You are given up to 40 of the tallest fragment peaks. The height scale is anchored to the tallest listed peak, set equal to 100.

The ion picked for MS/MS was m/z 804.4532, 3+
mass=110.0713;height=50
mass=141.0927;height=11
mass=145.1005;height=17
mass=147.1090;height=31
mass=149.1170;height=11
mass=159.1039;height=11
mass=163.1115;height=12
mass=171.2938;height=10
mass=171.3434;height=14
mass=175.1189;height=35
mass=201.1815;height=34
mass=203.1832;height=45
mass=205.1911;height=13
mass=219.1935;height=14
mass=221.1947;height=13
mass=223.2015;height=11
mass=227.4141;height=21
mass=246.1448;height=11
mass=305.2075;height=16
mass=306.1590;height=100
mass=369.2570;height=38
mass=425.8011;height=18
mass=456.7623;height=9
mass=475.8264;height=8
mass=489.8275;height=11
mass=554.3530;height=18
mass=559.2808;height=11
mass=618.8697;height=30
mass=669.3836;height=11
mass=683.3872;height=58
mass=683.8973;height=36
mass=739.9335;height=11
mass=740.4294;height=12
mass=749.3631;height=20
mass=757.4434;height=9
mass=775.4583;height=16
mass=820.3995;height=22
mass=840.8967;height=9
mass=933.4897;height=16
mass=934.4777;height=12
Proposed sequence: [+304.2054]-K[+304.2054]LQEEEILATQVDMR
P(correct): 0.99
PTMs: an iTRAQ 8-plex tag on the N-terminus and an iTRAQ 8-plex tag on K1
Formula: C90[13C]14H179N27[15N]2O33S
Calculated monoisotopic mass: 2410.3351 Da
Precursor mass error: +1.1 ppm
Share of listed intensity explained: 46%
Protein's organism: Capra hircus
Measured neutral mass: 2410.338 Da
Fragment assignments: y1 = 175.1189 | y2 = 306.1590 | b1(2+) = 369.2570 | b2(2+) = 425.8011 | b3(2+) = 489.8275 | b4(2+) = 554.3530 | b5(2+) = 618.8697 | b6(2+) = 683.3872 | b7(2+) = 739.9335 | b7(2+) 13C = 740.4294 | y6 = 749.3631 | y7 = 820.3995 | y8 = 933.4897

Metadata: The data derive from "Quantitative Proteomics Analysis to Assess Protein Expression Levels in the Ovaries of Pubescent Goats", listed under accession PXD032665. Material from Capra hircus was analysed. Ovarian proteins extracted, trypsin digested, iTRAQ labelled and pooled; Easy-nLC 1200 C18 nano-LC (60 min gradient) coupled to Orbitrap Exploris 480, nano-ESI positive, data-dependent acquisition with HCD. Recorded for this sample: strain: Anhui white goat; material: ovary; itraq mix: prepubertal and pubertal ovaries. The protease here was trypsin.